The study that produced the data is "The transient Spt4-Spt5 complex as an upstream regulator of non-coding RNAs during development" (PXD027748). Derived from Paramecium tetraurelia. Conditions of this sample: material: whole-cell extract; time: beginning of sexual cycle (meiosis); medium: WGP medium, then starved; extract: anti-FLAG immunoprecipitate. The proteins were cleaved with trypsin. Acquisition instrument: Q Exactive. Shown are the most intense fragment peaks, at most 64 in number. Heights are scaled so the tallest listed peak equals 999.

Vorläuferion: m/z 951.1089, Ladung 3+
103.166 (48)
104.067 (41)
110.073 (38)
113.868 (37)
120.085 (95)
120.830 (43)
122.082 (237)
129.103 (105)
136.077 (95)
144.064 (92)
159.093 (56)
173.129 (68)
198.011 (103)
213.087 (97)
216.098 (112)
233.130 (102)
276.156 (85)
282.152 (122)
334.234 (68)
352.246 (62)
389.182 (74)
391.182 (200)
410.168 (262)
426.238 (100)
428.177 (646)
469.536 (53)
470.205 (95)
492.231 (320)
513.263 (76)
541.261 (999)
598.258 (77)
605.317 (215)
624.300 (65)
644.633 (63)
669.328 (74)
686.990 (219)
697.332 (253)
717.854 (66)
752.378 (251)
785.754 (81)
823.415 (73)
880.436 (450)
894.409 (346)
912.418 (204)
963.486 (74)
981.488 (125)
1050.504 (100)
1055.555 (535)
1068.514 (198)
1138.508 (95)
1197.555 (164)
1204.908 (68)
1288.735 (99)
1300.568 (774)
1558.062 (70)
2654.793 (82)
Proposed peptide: DPSQIPWGEAGVNTVCESTGAFLTDEK
Probability correct: 0.99
PTMs: none
Calculated mass: 2850.3018 Da
Error: +1.1 ppm
Share of listed intensity explained: 63%
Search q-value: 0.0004
Protein match: Glyceraldehyde-3-phosphate dehydrogenase (GSPATT00013616001, A0D552)
Observed mass: 2850.305 Da
Fragment matches:
| m/z | ion |
|---|---|
| 276.156 | y2 |
| 391.182 | y3 |
| 492.231 | y4 |
| 605.317 | y5 |
| 752.378 | y6 |
| 823.415 | y7 |
| 880.436 | y8 |
| 981.488 | y9 |
| 1068.514 | y10 |
| 1197.555 | y11 |
| 1300.568 | y12 |
| 213.087 | b2 |
| 428.177 | b4 |
| 541.261 | b5 |
| 1138.508 | b11 |
| 129.103 | y1-H2O |
| 963.486 | y9-H2O |
| 1050.504 | y10-H2O |
| 912.418 | y18-H2O 2+ |
| 410.168 | b4-H2O |
| 513.263 | a5 |
| 216.098 | internal-SQ |
| 470.205 | internal-PWGE |
| 598.258 | internal-PWGEAG |
| 159.093 | imm. W |